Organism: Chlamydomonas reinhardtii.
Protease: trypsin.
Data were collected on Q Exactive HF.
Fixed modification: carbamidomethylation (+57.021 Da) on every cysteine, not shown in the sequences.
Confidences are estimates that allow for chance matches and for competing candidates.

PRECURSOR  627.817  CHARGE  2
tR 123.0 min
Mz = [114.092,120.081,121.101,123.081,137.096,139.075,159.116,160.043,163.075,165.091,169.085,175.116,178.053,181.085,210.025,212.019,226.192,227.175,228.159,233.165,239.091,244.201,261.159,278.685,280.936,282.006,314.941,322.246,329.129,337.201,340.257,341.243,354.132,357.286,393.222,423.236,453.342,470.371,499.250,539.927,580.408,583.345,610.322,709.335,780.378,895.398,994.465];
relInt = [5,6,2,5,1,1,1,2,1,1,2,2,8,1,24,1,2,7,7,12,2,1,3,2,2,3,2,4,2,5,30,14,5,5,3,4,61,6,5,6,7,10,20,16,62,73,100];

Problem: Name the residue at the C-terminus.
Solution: R = arginine.

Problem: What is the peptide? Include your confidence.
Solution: {"IFVDAFWNSR": "very strong, 99%"}

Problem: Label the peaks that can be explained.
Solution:
mz,ion
120.081,immonium F
175.116,y1
233.165,a2
261.159,b2
709.335,y5
780.378,y6
895.398,y7
994.465,y8

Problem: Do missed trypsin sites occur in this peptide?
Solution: Missed cleavages: none.

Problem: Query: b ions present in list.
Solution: b2.

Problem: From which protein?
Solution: Glycerol-3-phosphate acyltransferase (CHLRE_06g273250v5, H9CTH0), residues 311 to 320.

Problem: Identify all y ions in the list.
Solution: y1, y5, y6, y7 and y8.